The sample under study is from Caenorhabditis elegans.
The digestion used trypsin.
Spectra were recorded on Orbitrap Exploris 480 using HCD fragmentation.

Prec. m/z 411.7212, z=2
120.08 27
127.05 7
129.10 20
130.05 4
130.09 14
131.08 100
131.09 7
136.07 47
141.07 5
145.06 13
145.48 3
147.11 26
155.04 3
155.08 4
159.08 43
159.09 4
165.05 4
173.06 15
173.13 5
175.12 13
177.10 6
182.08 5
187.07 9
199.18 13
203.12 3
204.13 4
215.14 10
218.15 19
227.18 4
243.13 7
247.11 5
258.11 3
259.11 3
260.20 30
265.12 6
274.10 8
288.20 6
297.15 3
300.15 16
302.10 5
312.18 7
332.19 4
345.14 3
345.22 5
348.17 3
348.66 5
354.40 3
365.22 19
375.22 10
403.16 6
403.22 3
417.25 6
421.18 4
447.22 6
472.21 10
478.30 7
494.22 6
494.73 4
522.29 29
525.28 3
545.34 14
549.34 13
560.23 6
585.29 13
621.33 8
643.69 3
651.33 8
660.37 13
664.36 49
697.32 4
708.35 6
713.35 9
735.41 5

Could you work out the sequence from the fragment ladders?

For the precursor at m/z 411.7212 in charge state 2+, the neutral mass is 821.428 Da.

The y ions, taken from the C-terminus, build up from water plus a proton (19.018):
y1 147.11: +128.09 = K
y2 218.15: +71.04 = A
y3 365.22: +147.07 = F
y4 478.30: +113.08 = L/I
y5 549.34: +71.04 = A
y6 664.36: +115.02 = D
Remainder from the last y ion to MH+: 158.08 = a gap consistent with A + S, or G + T

b series (read from the N-terminus; start 1.007, a proton):
b2 159.08: +158.07 = a gap consistent with A + S, or G + T
b3 274.10: +115.02 = D
b4 345.14: +71.04 = A

From these steps alone: {158.07}DALFAK. L is written for L/I.

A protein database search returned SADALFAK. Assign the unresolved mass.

Gap 158.07 -> SA (158.069)
Peptide mass: 821.428 Da (calculated).

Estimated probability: 99%
Ions assigned:
147.11  y1 +K
218.15  y2 +A
365.22  y3 +F
478.30  y4 +L
549.34  y5 +A
664.36  y6 +D
159.08  b2 +SA
274.10  b3 +D
345.14  b4 +A
129.10  y1-H2O
130.09  y1-NH3
141.07  b2-H2O
131.08  a2
187.07  int AD
258.11  int ADA
300.15  int DAL
332.19  int ALF
447.22  int DALF
120.08  immonium F